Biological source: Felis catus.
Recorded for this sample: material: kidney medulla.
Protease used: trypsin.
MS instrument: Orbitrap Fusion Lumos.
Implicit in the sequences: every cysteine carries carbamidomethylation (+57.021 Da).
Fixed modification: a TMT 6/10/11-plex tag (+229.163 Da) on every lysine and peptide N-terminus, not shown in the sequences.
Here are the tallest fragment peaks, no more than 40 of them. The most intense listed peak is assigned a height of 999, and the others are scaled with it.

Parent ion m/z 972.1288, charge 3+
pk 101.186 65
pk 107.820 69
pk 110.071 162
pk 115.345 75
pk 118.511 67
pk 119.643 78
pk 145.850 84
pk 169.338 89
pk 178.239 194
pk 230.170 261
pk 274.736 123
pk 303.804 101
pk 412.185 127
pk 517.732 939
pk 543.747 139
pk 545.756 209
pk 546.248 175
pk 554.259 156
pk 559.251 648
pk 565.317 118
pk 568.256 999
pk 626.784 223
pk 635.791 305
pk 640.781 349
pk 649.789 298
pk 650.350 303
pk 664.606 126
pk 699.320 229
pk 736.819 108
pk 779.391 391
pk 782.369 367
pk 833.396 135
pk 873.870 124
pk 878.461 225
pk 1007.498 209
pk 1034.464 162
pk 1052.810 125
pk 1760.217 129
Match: ATYGCHDTYVLDGPQEVECNK [0.99]
Modifications: only the fixed ones | Chemical formula: C119[13C]8H194N30[15N]2O42S2 | Backbone bonds with an ion: 10 of 20 | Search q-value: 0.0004 | Protein match: Beta-2-glycoprotein 1 (APOH, A0ABI7X0V5) | Organism: Felis catus | Residues whose order the peaks leave open: A1-Y3, G4-C5, H6-D7, L11-Q15, C19-K21
Fragment annotation: y3 (650.350), y4 (779.391), y5 (878.461), y6 (1007.498), b3 (565.317), b5 (782.369), b7 (1034.464), b7++ (517.732), b8++ (568.256), b9++ (649.789), b10++ (699.320), b8-H2O++ (559.251), b9-H2O++ (640.781), int. GPQE (412.185), Imm-H (110.071), intact tag (230.170)